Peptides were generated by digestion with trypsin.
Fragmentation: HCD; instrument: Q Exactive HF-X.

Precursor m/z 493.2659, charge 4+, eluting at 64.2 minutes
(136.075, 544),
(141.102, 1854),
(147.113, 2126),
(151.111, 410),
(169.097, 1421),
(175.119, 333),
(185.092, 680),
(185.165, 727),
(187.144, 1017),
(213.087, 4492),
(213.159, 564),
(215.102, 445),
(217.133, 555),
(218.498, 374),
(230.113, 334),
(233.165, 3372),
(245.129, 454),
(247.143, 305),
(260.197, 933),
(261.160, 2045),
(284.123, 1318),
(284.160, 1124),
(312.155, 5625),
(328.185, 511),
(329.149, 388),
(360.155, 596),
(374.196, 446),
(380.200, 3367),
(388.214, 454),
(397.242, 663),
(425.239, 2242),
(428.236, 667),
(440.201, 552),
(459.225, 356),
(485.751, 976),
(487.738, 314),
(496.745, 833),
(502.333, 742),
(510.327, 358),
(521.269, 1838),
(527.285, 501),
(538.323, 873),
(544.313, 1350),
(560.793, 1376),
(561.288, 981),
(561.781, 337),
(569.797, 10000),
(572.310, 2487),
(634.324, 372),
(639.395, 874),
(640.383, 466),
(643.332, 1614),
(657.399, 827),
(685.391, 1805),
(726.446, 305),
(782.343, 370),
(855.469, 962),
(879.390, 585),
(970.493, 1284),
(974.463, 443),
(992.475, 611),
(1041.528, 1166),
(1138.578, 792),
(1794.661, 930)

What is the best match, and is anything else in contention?
1) LFPDVLFPADSEHNKLK [0.99]

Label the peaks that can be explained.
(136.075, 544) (?),
(141.102, 1854) (PA-CO internal),
(147.113, 2126) (y1),
(151.111, 410) (?),
(169.097, 1421) (PA internal),
(175.119, 333) (?),
(185.092, 680) (PD-CO internal),
(185.165, 727) (VL-CO internal),
(187.144, 1017) (?),
(213.087, 4492) (PD internal),
(213.159, 564) (VL internal),
(215.102, 445) (DV internal),
(217.133, 555) (FP-CO internal),
(218.498, 374) (?),
(230.113, 334) (?),
(233.165, 3372) (a2),
(245.129, 454) (FP internal),
(247.143, 305) (?),
(260.197, 933) (y2),
(261.160, 2045) (b2),
(284.123, 1318) (PAD internal),
(284.160, 1124) (?),
(312.155, 5625) (PDV internal),
(328.185, 511) (DVL internal),
(329.149, 388) (?),
(360.155, 596) (FPD internal),
(374.196, 446) (?),
(380.200, 3367) (y10+++),
(388.214, 454) (?),
(397.242, 663) (?),
(425.239, 2242) (PDVL internal),
(428.236, 667) (y7++),
(440.201, 552) (?),
(459.225, 356) (FPDV internal),
(485.751, 976) (y8++),
(487.738, 314) (?),
(496.745, 833) (?),
(502.333, 742) (y4),
(510.327, 358) (?),
(521.269, 1838) (y9++),
(527.285, 501) (?),
(538.323, 873) (?),
(544.313, 1350) (a5),
(560.793, 1376) (y10-H2O++),
(561.288, 981) (y10-NH3++),
(561.781, 337) (?),
(569.797, 10000) (y10++),
(572.310, 2487) (b5),
(634.324, 372) (y11-H2O++),
(639.395, 874) (y5),
(640.383, 466) (?),
(643.332, 1614) (y11++),
(657.399, 827) (a6),
(685.391, 1805) (b6),
(726.446, 305) (?),
(782.343, 370) (?),
(855.469, 962) (y7),
(879.390, 585) (?),
(970.493, 1284) (y8),
(974.463, 443) (?),
(992.475, 611) (?),
(1041.528, 1166) (y9),
(1138.578, 792) (y10),
(1794.661, 930) (?)

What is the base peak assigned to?
The ion y10++ accounts for m/z 569.797: the last 10 residues (PADSEHNKLK), charge 2+.

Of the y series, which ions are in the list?
y1, y2, y4, y5, y7, y8, y9, y10 and y11.

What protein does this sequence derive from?
Mitogen-activated protein kinase 8 (MAPK8, P45983), residues 274 to 290.